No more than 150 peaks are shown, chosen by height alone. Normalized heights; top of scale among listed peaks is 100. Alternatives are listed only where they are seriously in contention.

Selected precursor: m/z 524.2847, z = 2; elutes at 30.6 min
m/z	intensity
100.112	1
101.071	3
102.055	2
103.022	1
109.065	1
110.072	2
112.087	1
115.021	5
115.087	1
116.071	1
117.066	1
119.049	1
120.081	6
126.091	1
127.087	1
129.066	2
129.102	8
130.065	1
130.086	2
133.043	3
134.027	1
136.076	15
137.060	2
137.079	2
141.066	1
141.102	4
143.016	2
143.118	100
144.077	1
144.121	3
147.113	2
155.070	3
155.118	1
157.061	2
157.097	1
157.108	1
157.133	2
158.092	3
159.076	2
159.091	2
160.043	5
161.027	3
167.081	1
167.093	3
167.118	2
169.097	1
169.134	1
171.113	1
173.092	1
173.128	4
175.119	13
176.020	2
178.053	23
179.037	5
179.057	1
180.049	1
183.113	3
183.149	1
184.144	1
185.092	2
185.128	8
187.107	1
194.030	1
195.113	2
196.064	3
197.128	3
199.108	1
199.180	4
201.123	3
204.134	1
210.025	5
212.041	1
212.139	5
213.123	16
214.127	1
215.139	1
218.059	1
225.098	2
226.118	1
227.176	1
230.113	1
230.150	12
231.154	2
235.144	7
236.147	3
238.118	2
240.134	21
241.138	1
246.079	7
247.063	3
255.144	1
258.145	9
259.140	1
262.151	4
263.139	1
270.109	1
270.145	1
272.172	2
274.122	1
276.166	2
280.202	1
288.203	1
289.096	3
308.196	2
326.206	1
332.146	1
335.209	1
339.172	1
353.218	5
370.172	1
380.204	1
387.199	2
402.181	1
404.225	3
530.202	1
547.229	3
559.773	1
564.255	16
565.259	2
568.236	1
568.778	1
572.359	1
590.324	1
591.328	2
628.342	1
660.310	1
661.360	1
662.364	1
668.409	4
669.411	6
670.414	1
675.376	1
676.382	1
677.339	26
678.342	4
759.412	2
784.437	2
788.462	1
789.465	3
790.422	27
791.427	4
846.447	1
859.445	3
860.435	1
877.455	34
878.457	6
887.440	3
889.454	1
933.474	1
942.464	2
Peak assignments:
| m/z | ion |
|---|---|
| 175.119 | y1 +R |
| 276.166 | y2 +T |
| 404.225 | y3 +Q |
| 564.255 | y4 +C(+57.02) |
| 677.339 | y5 +L |
| 339.172 | y5++ |
| 790.422 | y6 +I |
| 877.455 | y7 +S |
| 171.113 | b1 +(+57.02)-L |
| 258.145 | b2 +S |
| 157.108 | y1-H2O |
| 158.092 | y1-NH3 |
| 259.140 | y2-NH3 |
| 387.199 | y3-NH3 |
| 547.229 | y4-NH3 |
| 660.310 | y5-NH3 |
| 859.445 | y7-H2O |
| 860.435 | y7-NH3 |
| 240.134 | b2-H2O |
| 353.218 | b3-H2O |
| 143.118 | a1 |
| 230.150 | a2 |
| 173.128 | int. SI-CO |
| 183.113 | int. SI-H2O |
| 199.180 | int. IL-CO |
| 201.123 | int. SI |
| 227.176 | int. IL |
| 230.113 | int. QT |
| 274.122 | int. LC(+57.02) |
| 289.096 | int. C(+57.02)Q |
| 402.181 | int. LC(+57.02)Q |
| 101.071 | immonium Q |
| 112.087 | immonium R-NH3 |
| 133.043 | immonium C(cam) |
| 144.121 | a1 isotope |
| 231.154 | a2 isotope |
| 241.138 | b2-H2O isotope |
| 565.259 | y4 isotope |
| 678.342 | y5 isotope |
| 791.427 | y6 isotope |
| 878.457 | y7 isotope |
Rank 1: (+57.02)-LSILC(+57.02)QTR
Probability: 85%
Lower-ranked matches: something else (15%)
Elemental formula: C43H78N14O14S
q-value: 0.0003
Residues whose order the peaks leave open: none

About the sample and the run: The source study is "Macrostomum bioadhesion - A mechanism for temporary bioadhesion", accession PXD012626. Taxon: Macrostomum lignano. Experimental condition: strain: DV1; material: adhesive footprints. Digested with trypsin. Acquired on Q Exactive with HCD.